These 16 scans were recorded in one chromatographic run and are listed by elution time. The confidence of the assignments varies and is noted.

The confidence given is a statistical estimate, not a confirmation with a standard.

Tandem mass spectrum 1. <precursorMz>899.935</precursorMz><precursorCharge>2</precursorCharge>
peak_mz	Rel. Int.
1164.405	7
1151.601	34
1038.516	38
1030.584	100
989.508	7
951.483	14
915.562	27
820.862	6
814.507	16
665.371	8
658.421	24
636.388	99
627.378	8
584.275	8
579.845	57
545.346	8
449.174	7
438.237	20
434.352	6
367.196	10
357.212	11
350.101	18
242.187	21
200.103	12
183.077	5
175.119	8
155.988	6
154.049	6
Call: AQSM(ox)DVLSSQANIAGYK
Conf.: very likely, 90%
Not ruled out: none in contention
Labelled peaks: b2-17 at 183.08 | b2 at 200.10 | internal SM(ox)D at 350.10 | y3 at 367.20 | y4 at 438.24 | y6 at 665.37 | y9 at 951.48 | y10 at 1038.52 | y11 at 1151.60

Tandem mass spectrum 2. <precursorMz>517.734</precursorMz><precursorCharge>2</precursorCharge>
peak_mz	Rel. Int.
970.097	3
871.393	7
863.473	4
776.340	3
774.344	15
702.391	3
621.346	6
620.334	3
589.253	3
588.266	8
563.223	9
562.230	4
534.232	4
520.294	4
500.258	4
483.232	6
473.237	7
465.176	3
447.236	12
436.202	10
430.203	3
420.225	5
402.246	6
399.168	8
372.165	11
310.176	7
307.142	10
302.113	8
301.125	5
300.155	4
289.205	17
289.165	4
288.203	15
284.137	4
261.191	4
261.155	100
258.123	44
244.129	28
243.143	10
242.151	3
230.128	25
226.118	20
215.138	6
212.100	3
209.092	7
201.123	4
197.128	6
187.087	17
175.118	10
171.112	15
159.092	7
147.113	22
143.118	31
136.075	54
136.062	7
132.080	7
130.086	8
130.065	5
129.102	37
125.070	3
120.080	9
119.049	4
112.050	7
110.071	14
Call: YPWDYYK
Conf.: near certain, 99%
Not ruled out: none in contention
Labelled peaks: y1-18 at 129.10 | y1-17 at 130.09 | imm Y at 136.08 | y1 at 147.11 | imm W at 159.09 | y2 at 310.18 | internal PWD at 399.17 | y6^2 at 436.20 | internal WDY at 465.18 | y3 at 473.24 | a4 at 534.23 | b4 at 562.23 | y4 at 588.27 | y5 at 774.34 | y6 at 871.39

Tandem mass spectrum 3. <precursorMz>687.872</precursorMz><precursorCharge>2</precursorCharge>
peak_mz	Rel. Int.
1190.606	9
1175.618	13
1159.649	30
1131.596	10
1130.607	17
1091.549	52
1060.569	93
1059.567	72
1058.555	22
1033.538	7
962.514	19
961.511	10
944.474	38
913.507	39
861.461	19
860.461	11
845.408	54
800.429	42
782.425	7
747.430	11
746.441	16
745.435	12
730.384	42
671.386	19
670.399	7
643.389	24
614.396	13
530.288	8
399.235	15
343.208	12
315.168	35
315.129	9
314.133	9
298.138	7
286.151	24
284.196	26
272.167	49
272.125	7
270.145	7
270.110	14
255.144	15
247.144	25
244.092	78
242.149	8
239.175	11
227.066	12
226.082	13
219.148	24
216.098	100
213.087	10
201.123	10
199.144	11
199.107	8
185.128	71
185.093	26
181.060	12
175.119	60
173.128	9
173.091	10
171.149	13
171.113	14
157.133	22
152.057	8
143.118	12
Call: SQVFIEQSLAPR
Conf.: near certain, 99%
Not ruled out: none in contention
Labelled peaks: y1 at 175.12 | b2 at 216.10 | y2-17 at 255.14 | y2 at 272.17 | b3-17 at 298.14 | b3 at 315.17 | y3 at 343.21 | y6 at 671.39 | y7-18 at 782.43 | y7 at 800.43 | y8 at 913.51 | y9 at 1060.57 | y10 at 1159.65
Probably mixed in: DQAPTDMGALVVR [z=2] - b2 at 244.09 | b3 at 315.13 | y6 at 614.40 | y7 at 745.44 | y8 at 860.46 | y9 at 961.51

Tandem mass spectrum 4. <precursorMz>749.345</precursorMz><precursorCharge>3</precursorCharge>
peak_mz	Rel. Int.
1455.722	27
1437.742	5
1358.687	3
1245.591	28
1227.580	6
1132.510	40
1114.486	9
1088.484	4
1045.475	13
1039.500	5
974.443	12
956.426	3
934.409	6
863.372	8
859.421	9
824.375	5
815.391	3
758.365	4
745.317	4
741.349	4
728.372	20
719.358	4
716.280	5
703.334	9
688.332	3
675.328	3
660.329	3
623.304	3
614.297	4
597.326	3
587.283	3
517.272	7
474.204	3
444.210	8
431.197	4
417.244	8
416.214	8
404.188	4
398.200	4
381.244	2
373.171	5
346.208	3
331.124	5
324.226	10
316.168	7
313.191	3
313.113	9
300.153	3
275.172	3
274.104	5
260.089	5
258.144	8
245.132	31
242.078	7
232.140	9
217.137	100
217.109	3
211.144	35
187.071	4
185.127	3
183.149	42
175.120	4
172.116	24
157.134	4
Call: ADGVMILGPGTGDQAC(cam)GEIGDGR
Conf.: very likely, 90%
Not ruled out: none in contention
Labelled peaks: y1 at 175.12 | b2 at 187.07 | y2 at 232.14 | y4 at 404.19 | b5 at 474.20 | y5 at 517.27 | b6 at 587.28 | y7 at 703.33 | y15^2 at 745.32 | y8 at 863.37 | y9 at 934.41

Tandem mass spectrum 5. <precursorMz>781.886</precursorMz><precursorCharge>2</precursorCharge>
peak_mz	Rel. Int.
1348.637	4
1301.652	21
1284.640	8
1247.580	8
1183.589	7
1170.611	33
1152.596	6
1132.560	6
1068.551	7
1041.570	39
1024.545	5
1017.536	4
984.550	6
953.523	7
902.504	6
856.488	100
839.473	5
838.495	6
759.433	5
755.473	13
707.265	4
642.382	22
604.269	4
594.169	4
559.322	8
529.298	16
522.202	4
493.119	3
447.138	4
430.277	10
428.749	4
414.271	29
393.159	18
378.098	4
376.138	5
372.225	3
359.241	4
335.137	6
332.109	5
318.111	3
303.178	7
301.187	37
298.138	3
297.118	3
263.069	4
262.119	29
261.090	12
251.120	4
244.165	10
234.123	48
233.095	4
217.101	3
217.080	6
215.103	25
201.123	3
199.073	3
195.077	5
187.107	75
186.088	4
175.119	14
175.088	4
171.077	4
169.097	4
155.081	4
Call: NFMEGQPSIEAAIR
Conf.: near certain, 99%
Not ruled out: none in contention
Labelled peaks: y1 at 175.12 | internal GQ at 186.09 | internal SI at 201.12 | internal ME-28 at 233.10 | a2 at 234.12 | internal ME at 261.09 | b2 at 262.12 | internal MEG at 318.11 | y3 at 359.24 | b3 at 393.16 | y8^2 at 428.75 | y4 at 430.28 | b4 at 522.20 | y5 at 559.32 | y7 at 759.43 | y8 at 856.49 | y9 at 984.55 | y10-17 at 1024.55 | y10 at 1041.57 | y11-18 at 1152.60 | y11 at 1170.61 | y12 at 1301.65
Probably mixed in: DVTDDDM(ox)ILDIGPK [z=2] - b2 at 215.10 | y2 at 244.17 | y3 at 301.19 | y4 at 414.27 | y5 at 529.30 | y6 at 642.38 | y8 at 902.50 | y10 at 1132.56 | y11 at 1247.58 | y12 at 1348.64

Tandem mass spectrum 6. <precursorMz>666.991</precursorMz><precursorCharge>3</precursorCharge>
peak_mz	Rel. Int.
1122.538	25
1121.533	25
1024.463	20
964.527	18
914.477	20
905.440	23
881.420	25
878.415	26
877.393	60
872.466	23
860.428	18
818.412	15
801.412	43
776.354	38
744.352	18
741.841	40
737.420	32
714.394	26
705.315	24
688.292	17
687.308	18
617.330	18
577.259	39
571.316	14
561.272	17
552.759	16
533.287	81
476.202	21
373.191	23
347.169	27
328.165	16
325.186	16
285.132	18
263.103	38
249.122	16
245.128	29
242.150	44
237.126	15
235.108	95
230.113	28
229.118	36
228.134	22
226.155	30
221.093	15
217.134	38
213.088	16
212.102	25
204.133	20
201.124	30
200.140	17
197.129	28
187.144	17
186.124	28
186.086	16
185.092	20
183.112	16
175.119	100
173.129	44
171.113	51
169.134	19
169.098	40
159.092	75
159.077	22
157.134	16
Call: IGAMLTYGAPFTAQTEGDR
Conf.: near certain, 99%
Not ruled out: none in contention
Labelled peaks: b2 at 171.11 | y1 at 175.12 | b3 at 242.15 | y3 at 347.17 | b4 at 373.19 | y4 at 476.20 | y10-17^2 at 552.76 | y10^2 at 561.27 | y5 at 577.26 | y6-18 at 687.31 | y6-17 at 688.29 | y6 at 705.32 | y7 at 776.35 | b9-18 at 860.43 | y8 at 877.39 | y9 at 1024.46 | y10 at 1121.53 | y10 isotope at 1122.54

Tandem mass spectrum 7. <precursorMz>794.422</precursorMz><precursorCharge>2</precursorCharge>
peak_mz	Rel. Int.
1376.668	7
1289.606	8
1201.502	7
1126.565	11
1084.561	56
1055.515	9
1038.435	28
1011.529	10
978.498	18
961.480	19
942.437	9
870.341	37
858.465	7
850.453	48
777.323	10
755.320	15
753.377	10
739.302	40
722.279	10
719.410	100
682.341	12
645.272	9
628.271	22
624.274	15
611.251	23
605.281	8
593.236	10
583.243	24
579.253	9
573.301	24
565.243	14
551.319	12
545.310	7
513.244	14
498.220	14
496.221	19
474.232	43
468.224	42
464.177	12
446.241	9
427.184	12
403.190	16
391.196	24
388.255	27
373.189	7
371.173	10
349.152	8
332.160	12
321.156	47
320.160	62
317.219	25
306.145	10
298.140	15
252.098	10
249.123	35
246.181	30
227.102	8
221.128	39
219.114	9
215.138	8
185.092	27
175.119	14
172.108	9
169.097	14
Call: TFAALPEAEALAAANK
Conf.: very likely, 90%
Not ruled out: none in contention
Labelled peaks: a2 at 221.13 | b2 at 249.12 | b3 at 320.16 | b4-18 at 373.19 | b4 at 391.20 | y9 at 858.47 | y11 at 1084.56

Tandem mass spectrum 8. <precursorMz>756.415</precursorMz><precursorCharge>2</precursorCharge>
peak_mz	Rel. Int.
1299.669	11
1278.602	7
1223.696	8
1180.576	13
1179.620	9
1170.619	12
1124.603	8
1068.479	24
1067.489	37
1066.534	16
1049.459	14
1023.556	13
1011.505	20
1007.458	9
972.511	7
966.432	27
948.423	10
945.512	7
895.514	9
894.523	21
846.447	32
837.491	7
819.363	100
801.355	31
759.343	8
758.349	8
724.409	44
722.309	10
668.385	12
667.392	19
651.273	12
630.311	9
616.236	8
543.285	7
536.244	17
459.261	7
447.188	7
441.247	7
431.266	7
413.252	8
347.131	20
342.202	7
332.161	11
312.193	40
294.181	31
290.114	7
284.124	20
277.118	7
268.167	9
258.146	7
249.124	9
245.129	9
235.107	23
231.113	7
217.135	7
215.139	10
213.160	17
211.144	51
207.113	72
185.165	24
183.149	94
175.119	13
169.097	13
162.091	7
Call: IVEFEGIGPGPLAGR
Conf.: near certain, 99%
Not ruled out: none in contention
Labelled peaks: y1 at 175.12 | a2 at 185.17 | b2 at 213.16 | b3 at 342.20 | y7 at 667.39 | y8 at 724.41 | y9 at 837.49 | y10 at 894.52 | y11 at 1023.56 | y12 at 1170.62 | y13 at 1299.67

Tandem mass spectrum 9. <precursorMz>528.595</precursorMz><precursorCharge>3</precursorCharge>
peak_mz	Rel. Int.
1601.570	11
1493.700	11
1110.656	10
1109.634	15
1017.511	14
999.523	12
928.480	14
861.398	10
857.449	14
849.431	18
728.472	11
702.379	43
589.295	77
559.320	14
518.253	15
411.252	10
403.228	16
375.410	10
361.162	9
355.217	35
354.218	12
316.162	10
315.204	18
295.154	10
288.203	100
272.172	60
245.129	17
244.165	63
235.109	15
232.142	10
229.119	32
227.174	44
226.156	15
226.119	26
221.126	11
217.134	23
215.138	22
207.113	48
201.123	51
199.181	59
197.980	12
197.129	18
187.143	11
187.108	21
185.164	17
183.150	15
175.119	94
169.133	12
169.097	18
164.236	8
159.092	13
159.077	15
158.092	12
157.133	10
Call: AYGSVEQFLADDLR
Conf.: near certain, 99%
Not ruled out: none in contention
Labelled peaks: y1-17 at 158.09 | y1 at 175.12 | a2 at 207.11 | b2 at 235.11 | y2 at 288.20 | y5^2 at 295.15 | y3 at 403.23 | y4 at 518.25 | y5 at 589.30 | y6 at 702.38 | y7 at 849.43

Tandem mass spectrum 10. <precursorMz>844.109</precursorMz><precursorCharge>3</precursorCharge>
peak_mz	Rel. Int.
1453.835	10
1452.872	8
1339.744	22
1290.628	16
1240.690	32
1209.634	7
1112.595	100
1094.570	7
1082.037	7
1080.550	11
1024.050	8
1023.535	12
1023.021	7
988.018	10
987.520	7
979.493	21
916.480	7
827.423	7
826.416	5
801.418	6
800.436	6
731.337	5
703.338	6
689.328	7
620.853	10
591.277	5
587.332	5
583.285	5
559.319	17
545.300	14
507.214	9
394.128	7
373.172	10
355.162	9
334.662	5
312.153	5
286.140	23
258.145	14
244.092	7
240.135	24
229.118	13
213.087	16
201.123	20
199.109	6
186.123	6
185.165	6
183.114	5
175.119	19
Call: ISGLDAGADDYLVKPVELDELAAR
Conf.: very likely, 90%
Not ruled out: none in contention
Labelled peaks: y1 at 175.12 | b2-18 at 183.11 | b2 at 201.12 | internal LD at 229.12 | b3-18 at 240.14 | internal DAG at 244.09 | b3 at 258.15 | internal GLD at 286.14 | internal SGLD at 373.17 | y5 at 559.32 | y11^2 at 620.85 | y8 at 916.48 | y18^2 at 987.52 | y18^2 isotope at 988.02 | y19^2 at 1023.02 | y20^2 at 1080.55 | y10-18 at 1094.57 | y10 at 1112.60 | y11 at 1240.69 | b13 at 1290.63 | y12 at 1339.74

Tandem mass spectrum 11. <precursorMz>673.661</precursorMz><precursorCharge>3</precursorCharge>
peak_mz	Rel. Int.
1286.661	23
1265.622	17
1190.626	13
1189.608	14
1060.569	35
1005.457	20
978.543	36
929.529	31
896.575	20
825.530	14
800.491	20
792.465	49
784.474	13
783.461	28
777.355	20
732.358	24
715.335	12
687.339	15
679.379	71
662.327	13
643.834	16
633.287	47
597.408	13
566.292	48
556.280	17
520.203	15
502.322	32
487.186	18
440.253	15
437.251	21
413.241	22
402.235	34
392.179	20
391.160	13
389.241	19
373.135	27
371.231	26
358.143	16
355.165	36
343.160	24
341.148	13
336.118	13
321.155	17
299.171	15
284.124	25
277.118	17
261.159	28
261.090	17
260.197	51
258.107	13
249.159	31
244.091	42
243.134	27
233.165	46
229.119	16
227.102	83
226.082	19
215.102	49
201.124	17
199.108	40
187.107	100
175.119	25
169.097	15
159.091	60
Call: IYDINM(ox)M(ox)GAWLIEVYR
Conf.: very likely, 90%
Not ruled out: none in contention
Labelled peaks: imm W at 159.09 | y1 at 175.12 | a2 at 249.16 | y2-17 at 321.16 | internal DIN at 343.16 | b3 at 392.18 | y3 at 437.25 | y4 at 566.29 | y5 at 679.38 | y6 at 792.47 | y7 at 978.54
Probably mixed in: LFENEVPEMEQGLLEIK [z=3] - y2 at 260.20 | b2 at 261.16 | y3 at 389.24 | y4 at 502.32 | b5 at 633.29 | b6 at 732.36 | y7 at 800.49 | y8 at 929.53 | y9 at 1060.57 | y10 at 1189.61 | y11 at 1286.66

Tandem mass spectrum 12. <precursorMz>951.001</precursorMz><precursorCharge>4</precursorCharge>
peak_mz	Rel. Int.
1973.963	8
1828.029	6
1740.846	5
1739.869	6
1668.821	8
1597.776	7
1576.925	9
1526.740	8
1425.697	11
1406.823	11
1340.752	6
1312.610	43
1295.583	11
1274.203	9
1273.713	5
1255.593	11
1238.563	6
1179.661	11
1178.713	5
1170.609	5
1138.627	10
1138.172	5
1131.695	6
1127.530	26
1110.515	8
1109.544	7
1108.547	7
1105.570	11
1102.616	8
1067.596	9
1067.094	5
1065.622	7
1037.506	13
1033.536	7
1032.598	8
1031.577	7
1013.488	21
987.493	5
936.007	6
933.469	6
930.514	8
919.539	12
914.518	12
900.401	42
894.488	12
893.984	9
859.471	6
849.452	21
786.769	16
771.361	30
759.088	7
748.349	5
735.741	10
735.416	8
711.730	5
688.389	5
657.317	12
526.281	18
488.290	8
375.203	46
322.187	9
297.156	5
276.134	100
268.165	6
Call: FQVLPGRPAVILDVAHNPHAAATLGQNLENMGFFR
Conf.: near certain, 99%
Not ruled out: none in contention
Labelled peaks: internal LPG at 268.17 | b2 at 276.13 | y2 at 322.19 | b3 at 375.20 | b4 at 488.29 | y4 at 526.28 | y5 at 657.32 | b20^3 at 711.73 | b21^3 at 735.42 | b22^3 at 759.09 | y6 at 771.36 | y7 at 900.40 | b17^2 at 914.52 | y18^2 at 987.49 | y8 at 1013.49 | b19^2 at 1031.58 | b10 at 1065.62 | b20^2 at 1067.09 | b20^2 isotope at 1067.60 | b21^2 at 1102.62 | y9-17 at 1110.52 | y9 at 1127.53 | b11 at 1178.71 | b23-18^2 at 1179.66 | y10-17 at 1238.56 | y10 at 1255.59 | b25^2 at 1273.71 | b25^2 isotope at 1274.20 | y11-17 at 1295.58 | y11 at 1312.61 | b13 at 1406.82 | y12 at 1425.70 | y13 at 1526.74 | b15 at 1576.93 | y14 at 1597.78 | y15 at 1668.82 | y16 at 1739.87 | b17 at 1828.03 | y18 at 1973.96

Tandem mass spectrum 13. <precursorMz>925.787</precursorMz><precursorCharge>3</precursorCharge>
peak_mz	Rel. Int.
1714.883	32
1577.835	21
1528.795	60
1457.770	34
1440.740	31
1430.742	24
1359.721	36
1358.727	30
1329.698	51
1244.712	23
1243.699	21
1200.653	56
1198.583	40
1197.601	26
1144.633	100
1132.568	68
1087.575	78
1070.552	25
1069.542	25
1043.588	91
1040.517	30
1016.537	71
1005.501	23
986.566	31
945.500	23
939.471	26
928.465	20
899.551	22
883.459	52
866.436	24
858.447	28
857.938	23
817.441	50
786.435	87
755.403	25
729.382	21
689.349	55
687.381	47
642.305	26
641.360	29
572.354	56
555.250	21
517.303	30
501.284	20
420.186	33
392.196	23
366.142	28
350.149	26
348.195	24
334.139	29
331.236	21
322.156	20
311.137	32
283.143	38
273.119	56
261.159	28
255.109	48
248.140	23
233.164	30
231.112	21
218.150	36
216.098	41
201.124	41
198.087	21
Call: GSQFYLAMYWAQELAAQKGDADLAK
Conf.: near certain, 99%
Not ruled out: none in contention
Labelled peaks: internal SQ-18 at 198.09 | y2-17 at 201.12 | internal SQ at 216.10 | y2 at 218.15 | b3-18 at 255.11 | b3 at 273.12 | internal FY-28 at 283.14 | internal FY at 311.14 | internal YW-28 at 322.16 | y3 at 331.24 | internal YLA at 348.20 | internal YW at 350.15 | b4 at 420.19 | y5 at 517.30 | y7 at 689.35 | y14^2 at 729.38 | y8 at 817.44 | y16^2 at 857.94 | y16^2 isotope at 858.45 | y9-17 at 928.47 | y17^2 at 939.47 | y9 at 945.50 | y10 at 1016.54 | y19^2 at 1040.52 | y11-17 at 1070.55 | y11 at 1087.58 | y12 at 1200.65 | y13 at 1329.70 | y14-17 at 1440.74 | y14 at 1457.77 | y15 at 1528.80 | y16 at 1714.88

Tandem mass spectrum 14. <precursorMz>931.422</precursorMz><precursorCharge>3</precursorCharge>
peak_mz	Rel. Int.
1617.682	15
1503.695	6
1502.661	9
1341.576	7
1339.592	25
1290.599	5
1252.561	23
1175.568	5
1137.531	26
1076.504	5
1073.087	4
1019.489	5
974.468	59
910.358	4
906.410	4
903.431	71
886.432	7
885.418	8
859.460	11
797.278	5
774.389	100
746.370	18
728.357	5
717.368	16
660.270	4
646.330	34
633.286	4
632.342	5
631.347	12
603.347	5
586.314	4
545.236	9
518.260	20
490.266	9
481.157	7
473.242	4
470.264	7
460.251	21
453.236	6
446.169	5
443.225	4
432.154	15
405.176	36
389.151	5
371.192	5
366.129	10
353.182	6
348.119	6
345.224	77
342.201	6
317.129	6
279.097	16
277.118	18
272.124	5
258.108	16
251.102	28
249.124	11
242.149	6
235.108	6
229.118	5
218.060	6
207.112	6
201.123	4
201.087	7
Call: FEQLLDLC(cam)GVDYSDYAEGAWDGLR
Conf.: near certain, 99%
Not ruled out: none in contention
Labelled peaks: internal AE at 201.09 | internal LD-28 at 201.12 | internal YA-28 at 207.11 | internal C(cam)G at 218.06 | internal LD at 229.12 | internal YA at 235.11 | internal QL at 242.15 | a2 at 249.12 | internal YS at 251.10 | internal EQ at 258.11 | internal GVD at 272.12 | b2 at 277.12 | internal DY at 279.10 | internal C(cam)GV at 317.13 | internal LLD at 342.20 | y3 at 345.22 | internal DYS-18 at 348.12 | internal EQL-18 at 353.18 | internal DYS at 366.13 | internal EQL at 371.19 | internal DLC(cam) at 389.15 | b3 at 405.18 | internal C(cam)GVD at 432.15 | y4-17 at 443.23 | internal DLC(cam)G at 446.17 | y4 at 460.25 | internal QLLD at 470.26 | internal DYSD at 481.16 | a4 at 490.27 | b4 at 518.26 | a5 at 603.35 | b5 at 631.35 | y5 at 646.33 | y6 at 717.37 | b6-18 at 728.36 | b6 at 746.37 | y7 at 774.39 | b7 at 859.46 | y8-18 at 885.42 | y8 at 903.43 | y9 at 974.47 | b8 at 1019.49 | b9 at 1076.50 | y10 at 1137.53 | b10 at 1175.57 | y11 at 1252.56 | b11 at 1290.60 | y12 at 1339.59 | y13 at 1502.66 | y14 at 1617.68

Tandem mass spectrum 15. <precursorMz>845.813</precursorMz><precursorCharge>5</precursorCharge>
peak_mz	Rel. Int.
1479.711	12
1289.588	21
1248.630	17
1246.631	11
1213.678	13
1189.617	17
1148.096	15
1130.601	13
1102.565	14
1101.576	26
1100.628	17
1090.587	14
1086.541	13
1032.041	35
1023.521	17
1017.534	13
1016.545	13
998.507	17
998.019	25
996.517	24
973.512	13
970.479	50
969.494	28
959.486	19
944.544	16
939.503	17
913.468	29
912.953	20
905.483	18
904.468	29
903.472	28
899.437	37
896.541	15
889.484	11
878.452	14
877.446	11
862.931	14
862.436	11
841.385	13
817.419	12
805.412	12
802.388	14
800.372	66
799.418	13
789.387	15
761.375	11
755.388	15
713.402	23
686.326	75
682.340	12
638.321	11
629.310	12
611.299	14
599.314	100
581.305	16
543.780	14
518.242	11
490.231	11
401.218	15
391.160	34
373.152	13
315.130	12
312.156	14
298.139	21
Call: ENFVPEAIAESYAAHGAAC(cam)LSVLTDVNFFQGHAEYLKR
Conf.: toss-up, 60%
Not ruled out: none in contention
Labelled peaks: b3-18 at 373.15 | b3 at 391.16 | b4 at 490.23 | y12^2 at 755.39 | y14^2 at 862.44 | y14^2 isotope at 862.93 | y15^2 at 912.95 | y16^2 at 969.49 | y8 at 973.51 | y9 at 1101.58 | y10 at 1248.63
Probably mixed in: AAPDGYTIGISTVSTMAVNPAC(cam)NPK [z=3] - y6 at 686.33 | y7 at 800.37 | y8 at 899.44 | b10 at 959.49 | y9 at 970.48 | b13 at 1246.63 | y12 at 1289.59

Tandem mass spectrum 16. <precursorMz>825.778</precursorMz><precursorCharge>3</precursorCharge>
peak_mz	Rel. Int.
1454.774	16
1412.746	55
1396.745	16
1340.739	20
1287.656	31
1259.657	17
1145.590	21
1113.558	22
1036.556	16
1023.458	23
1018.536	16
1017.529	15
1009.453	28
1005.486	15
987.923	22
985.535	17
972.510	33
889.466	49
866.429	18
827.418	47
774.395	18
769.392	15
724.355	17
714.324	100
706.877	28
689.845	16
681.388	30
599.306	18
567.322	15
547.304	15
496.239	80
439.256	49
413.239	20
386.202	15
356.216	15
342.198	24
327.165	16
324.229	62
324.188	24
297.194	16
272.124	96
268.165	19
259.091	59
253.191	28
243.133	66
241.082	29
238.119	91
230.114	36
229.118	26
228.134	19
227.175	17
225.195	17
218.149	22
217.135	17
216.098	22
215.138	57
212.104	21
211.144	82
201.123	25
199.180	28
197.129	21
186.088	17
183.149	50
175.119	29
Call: (pyro)-QIVGDMPLLIPGIGAQGGDIEATVK
Conf.: very likely, 90%
Not ruled out: none in contention
Labelled peaks: a2 at 197.13 | y4-17^2 at 201.12 | b3 at 324.19 | b5 at 496.24 | y5 at 547.30 | y15^2 at 706.88 | y9 at 889.47 | y10 at 1017.53 | y10 isotope at 1018.54 | y12 at 1145.59 | y15 at 1412.75

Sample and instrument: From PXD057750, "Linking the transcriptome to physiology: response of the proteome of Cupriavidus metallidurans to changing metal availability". The biological source of the sample is Cupriavidus metallidurans CH34. Recorded for this sample: medium: Tris-buffered mineral salt medium with sodium gluconate. Proteolysis: trypsin. Which instrument and fragmentation? Orbitrap Exploris 480 and HCD.